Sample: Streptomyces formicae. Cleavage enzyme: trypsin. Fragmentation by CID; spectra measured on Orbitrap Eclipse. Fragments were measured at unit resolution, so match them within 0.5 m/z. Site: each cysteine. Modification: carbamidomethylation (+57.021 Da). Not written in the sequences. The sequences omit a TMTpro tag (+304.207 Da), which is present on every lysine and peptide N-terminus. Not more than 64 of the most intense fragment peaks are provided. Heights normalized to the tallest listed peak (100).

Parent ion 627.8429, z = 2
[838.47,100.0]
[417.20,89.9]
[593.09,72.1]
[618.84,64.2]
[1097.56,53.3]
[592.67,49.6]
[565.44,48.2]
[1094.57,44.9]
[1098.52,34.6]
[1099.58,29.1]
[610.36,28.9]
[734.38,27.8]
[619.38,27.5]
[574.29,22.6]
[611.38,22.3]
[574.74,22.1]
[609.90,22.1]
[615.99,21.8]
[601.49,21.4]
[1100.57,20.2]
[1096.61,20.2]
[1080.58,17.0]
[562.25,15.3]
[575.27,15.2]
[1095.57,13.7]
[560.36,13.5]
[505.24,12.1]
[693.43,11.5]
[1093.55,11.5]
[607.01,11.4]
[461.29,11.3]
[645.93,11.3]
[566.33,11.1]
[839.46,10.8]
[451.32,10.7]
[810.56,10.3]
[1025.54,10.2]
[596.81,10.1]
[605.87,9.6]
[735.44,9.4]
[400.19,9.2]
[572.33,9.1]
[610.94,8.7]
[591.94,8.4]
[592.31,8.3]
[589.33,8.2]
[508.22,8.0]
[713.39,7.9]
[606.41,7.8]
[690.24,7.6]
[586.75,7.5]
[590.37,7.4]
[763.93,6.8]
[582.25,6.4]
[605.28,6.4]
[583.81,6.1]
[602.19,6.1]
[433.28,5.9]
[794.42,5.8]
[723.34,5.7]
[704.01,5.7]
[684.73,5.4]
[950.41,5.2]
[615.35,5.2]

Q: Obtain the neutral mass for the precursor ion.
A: 1253.671 Da. Working: subtract the proton mass 1.00728 from the m/z, then multiply by 2.

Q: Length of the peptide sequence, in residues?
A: 9 residues in total.

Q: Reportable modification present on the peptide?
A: No reportable modification.

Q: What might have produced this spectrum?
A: GVVYDNGAR [98%]

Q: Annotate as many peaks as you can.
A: 417.20 y4, 794.42 y7, 461.29 b2, 560.36 b3, 723.34 b4, 838.47 b5, 1080.58 b8, 400.19 y4-17, 433.28 a2, 618.84 p-18^2+, 839.46 b5 isotope

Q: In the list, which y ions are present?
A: y4 and y7.

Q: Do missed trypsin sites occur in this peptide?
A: It has none.

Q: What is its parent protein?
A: Amidohydrolase-related domain-containing protein (KY5_3942c, A0A291QAX6), residues 288 to 296.